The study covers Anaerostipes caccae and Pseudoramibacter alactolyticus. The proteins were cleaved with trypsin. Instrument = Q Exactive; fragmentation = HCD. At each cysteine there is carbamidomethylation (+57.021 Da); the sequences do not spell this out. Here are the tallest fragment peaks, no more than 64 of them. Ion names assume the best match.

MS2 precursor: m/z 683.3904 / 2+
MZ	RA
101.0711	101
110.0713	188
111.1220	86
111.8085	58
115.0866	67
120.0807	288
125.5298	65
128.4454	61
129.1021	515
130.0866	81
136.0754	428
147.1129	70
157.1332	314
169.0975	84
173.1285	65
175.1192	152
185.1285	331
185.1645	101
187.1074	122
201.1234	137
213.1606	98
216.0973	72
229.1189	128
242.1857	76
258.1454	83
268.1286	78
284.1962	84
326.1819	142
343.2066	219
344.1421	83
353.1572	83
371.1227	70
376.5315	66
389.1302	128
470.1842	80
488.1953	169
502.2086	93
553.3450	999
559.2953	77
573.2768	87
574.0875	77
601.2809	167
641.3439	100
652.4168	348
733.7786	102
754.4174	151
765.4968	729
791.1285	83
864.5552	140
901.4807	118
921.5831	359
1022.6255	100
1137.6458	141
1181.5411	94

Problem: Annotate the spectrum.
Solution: 175.1192 is y1 +R; 343.2066 is y3 +PA; 553.3450 is y5 +PI; 652.4168 is y6 +V; 765.4968 is y7 +L; 864.5552 is y8 +V; 921.5831 is y9 +G; 1022.6255 is y10 +T; 1137.6458 is y11 +D; 229.1189 is b2 +ID; 344.1421 is b3 +D; 502.2086 is b5 +TG; 601.2809 is b6 +V; 326.1819 is y3-NH3; 201.1234 is a2; 169.0975 is internal PA; 185.1645 is internal VL-CO; 213.1606 is internal VL; 258.1454 is internal TGV; 389.1302 is internal DDTG

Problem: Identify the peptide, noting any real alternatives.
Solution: IDDTGVLVPIPAR
Confidence: almost certain, 99%
Could also be: none close

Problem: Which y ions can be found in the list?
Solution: y1, y3, y5, y6, y7, y8, y9, y10 and y11.

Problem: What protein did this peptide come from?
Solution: Uncharacterized protein (HMP0721_0506, E6MET4, Pseudoramibacter alactolyticus), residues 188 to 200.

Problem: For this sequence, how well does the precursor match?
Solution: The error is -0.1 ppm, given a calculated m/z of 683.3905.

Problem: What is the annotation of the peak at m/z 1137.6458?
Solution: m/z 1137.6458 is due to y11, that is, the last 11 residues (DTGVLVPIPAR), charge 1+.